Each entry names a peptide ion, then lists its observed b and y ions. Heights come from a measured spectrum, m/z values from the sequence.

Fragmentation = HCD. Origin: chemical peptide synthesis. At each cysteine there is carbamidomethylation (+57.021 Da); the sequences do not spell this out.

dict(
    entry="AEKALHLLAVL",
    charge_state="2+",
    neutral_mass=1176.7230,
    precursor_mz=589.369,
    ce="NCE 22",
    peaks={
    523.821: (100, "b10^2"),
    474.287: (48, "b9^2"),
    947.567: (18, "b9"),
    876.530: (11, "b8"),
    231.170: (11, "y2"),
    438.769: (7, "b8^2"),
    763.446: (6, "b7"),
    513.303: (5, "b5"),
    650.362: (5, "b6"),
    1046.636: (5, "b10"),
    665.434: (5, "y6"),
    201.087: (4, "b2"),
    132.102: (4, "y1"),
    302.207: (4, "y3"),
    489.329: (4, "y9^2"),
    849.556: (3, "y8"),
    977.651: (3, "y9"),
    382.227: (2, "b7^2"),
    528.376: (2, "y5"),
    415.292: (2, "y4"),
    400.219: (2, "b4"),
    778.519: (1, "y7"),
    329.182: (1, "b3")
}
)

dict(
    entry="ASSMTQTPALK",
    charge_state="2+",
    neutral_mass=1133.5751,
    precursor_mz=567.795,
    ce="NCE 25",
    peaks={
    758.441: (100, "y7"),
    428.287: (45, "y4"),
    657.393: (40, "y6"),
    976.513: (38, "y9"),
    529.334: (36, "y5"),
    889.481: (27, "y8"),
    159.076: (26, "b2"),
    488.760: (19, "y9^2"),
    147.113: (17, "y1"),
    246.108: (17, "b3"),
    445.244: (12, "y8^2"),
    379.724: (12, "y7^2"),
    532.276: (11, "y10^2"),
    478.197: (7, "b5"),
    707.303: (6, "b7"),
    377.149: (6, "b4"),
    260.197: (6, "y2"),
    606.255: (4, "b6"),
    988.477: (3, "b10"),
    1063.545: (3, "y10"),
    331.234: (2, "y3"),
    875.393: (1, "b9"),
    804.356: (1, "b8"),
    329.200: (1, "y6^2")
}
)

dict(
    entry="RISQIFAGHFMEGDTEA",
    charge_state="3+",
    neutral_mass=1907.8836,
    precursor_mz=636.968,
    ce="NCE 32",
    peaks={
    795.380: (100, "b14^2"),
    505.780: (80, "b9^2"),
    579.314: (69, "b10^2"),
    709.356: (59, "b12^2"),
    598.367: (35, "b5"),
    737.867: (32, "b13^2"),
    644.835: (31, "b11^2"),
    873.494: (29, "b8"),
    1010.553: (27, "b9"),
    485.283: (25, "b4"),
    816.473: (20, "b7"),
    845.904: (14, "b15^2"),
    745.436: (11, "b6"),
    1157.621: (6, "b10"),
    219.098: (4, "y2")
}
)

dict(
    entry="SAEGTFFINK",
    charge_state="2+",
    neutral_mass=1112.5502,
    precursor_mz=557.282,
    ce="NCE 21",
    peaks={
    826.446: (100, "y7"),
    955.488: (97, "y8"),
    159.076: (79, "b2"),
    478.248: (40, "y8^2"),
    288.119: (37, "b3"),
    668.377: (34, "y5"),
    261.156: (30, "y2"),
    521.308: (28, "y4"),
    769.424: (19, "y6"),
    374.240: (17, "y3"),
    513.766: (14, "y9^2"),
    446.188: (12, "b5"),
    345.140: (11, "b4"),
    147.113: (10, "y1"),
    853.409: (8, "b8"),
    740.325: (4, "b7"),
    967.452: (2, "b9"),
    1026.526: (2, "y9")
}
)

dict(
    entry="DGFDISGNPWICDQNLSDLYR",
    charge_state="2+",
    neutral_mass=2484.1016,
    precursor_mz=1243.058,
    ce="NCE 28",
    peaks={
    1283.568: (100, "y10"),
    1679.785: (97, "y13"),
    435.151: (41, "b4"),
    1396.653: (39, "y11"),
    840.396: (31, "y13^2"),
    653.325: (23, "y5"),
    1008.511: (20, "y8"),
    451.266: (19, "y3"),
    1123.538: (18, "y9"),
    806.332: (15, "b8"),
    880.452: (14, "y7"),
    1582.732: (13, "y12"),
    175.119: (12, "y1"),
    1937.881: (11, "y16"),
    320.124: (10, "b3"),
    338.182: (10, "y2"),
    566.293: (10, "y4"),
    766.409: (9, "y6"),
    1202.548: (9, "b11"),
    548.235: (9, "b5"),
    1089.464: (8, "b10"),
    1850.849: (8, "y15"),
    635.267: (5, "b6"),
    1793.828: (5, "y14"),
    692.289: (3, "b7"),
    903.384: (2, "b9"),
    1185.545: (2, "y20^2"),
    897.417: (2, "y14^2")
}
)